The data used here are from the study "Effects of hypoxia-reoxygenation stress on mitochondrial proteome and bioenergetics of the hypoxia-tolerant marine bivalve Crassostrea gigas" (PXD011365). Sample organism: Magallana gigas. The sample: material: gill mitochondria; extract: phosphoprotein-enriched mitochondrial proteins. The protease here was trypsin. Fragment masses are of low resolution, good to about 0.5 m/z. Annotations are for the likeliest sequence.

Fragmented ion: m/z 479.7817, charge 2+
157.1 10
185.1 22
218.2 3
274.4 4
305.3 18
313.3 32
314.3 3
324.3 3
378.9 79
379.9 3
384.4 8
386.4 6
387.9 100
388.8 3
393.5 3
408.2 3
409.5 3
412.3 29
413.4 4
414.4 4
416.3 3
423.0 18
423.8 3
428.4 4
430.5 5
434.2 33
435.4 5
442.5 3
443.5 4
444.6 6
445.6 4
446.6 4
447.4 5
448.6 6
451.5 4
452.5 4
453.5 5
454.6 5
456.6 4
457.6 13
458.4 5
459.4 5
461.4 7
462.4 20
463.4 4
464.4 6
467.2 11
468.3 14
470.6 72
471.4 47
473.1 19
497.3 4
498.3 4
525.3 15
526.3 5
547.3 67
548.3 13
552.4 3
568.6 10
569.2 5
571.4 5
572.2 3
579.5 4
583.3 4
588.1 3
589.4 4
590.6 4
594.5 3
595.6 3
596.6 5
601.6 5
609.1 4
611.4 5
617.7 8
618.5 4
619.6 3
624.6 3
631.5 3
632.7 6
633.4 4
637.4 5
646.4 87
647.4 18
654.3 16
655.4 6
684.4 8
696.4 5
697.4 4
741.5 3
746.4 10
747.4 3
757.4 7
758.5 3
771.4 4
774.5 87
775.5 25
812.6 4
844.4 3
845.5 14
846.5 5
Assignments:
- 387.9: y7++
- 646.4: y6
- 774.5: y7
- 470.6: precursor-H2O++
- 547.3: y5
- 434.2: y4
- 313.3: b3
- 412.3: b4
- 775.5: y7 13C
- 185.1: b2
- 647.4: y6 13C
- 305.3: y3
- 654.3: b6
- 525.3: b5
- 845.5: y8
- 548.3: y5 13C
- 157.1: a2
- 757.4: y7-NH3
- 655.4: b6 13C
- 846.5: y8 13C
- 435.4: y4 13C
- 526.3: b5 13C
- 637.4: b6-NH3
- 413.4: b4 13C
- 812.6: b8
- 758.5: y7-NH3 13C
- 218.2: y2
Match: LAQVIESAK
Match confidence: firm, 99%
Molecular formula: C42H75N11O14
Theoretical neutral mass: 957.5495 Da
Precursor mass error: -0.7 ppm
Backbone bonds with an ion: 8 of 8
Neutral mass: 957.549 Da
Order not fixed by the main ion series: none